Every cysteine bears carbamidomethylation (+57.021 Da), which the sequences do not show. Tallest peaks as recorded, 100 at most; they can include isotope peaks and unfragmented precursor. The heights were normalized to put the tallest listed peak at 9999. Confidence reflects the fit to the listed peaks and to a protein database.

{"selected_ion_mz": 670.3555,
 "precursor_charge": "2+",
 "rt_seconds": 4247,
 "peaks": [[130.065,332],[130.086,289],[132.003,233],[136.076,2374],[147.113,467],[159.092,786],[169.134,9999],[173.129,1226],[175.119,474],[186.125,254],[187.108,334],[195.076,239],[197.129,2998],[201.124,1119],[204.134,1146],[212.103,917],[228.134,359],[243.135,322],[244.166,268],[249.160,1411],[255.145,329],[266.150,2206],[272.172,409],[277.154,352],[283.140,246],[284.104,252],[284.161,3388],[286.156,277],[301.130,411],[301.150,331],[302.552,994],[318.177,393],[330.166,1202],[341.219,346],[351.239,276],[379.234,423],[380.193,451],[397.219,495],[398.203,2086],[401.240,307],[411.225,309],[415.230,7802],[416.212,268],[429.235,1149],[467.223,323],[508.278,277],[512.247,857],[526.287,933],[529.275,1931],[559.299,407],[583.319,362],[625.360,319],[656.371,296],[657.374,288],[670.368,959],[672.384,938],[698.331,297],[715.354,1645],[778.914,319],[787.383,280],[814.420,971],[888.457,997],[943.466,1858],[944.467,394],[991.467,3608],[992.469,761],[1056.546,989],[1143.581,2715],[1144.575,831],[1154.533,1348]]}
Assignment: PVSIEVWNPNGK
Est. probability: 99%
Modifications: none; Error: +2.4 ppm; Bonds covered: 10 of 11; Species: Cajanus cajan; Measured neutral mass: 1338.696 Da; Order taken from the database: P1-V2
Matched peaks:
  130.086 y(1)-NH3
  147.113 y(1)
  159.092 immonium W
  169.134 a(2)
  173.129 int. SI-CO
  186.125 y(2)-H2O
  187.108 y(2)-NH3
  197.129 b(2)
  201.124 int. SI
  204.134 y(2)
  212.103 int. NP
  243.135 int. IE
  266.150 b(3)-H2O
  284.161 b(3)
  286.156 int. VW
  301.130 int. WN
  301.150 y(3)-NH3
  318.177 y(3)
  330.166 int. SIE
  379.234 b(4)-H2O
  397.219 y(4)-H2O
  398.203 y(4)-NH3
  415.230 y(4)
  429.235 int. VSIE
  508.278 b(5)-H2O
  512.247 y(5)-NH3
  526.287 b(5)
  529.275 y(5)
  625.360 b(6)
  698.331 y(6)-NH3
  715.354 y(6)
  814.420 y(7)
  943.466 y(8)
  944.467 y(8) isotope
  1056.546 y(9)
  1143.581 y(10)
  1144.575 y(10) isotope

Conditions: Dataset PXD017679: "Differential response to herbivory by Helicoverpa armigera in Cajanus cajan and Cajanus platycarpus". In terms of species, the sample is from Cajanus cajan. The sample: material: leaf. The proteins were cleaved with trypsin. What were the spectra measured on? Q Exactive HF.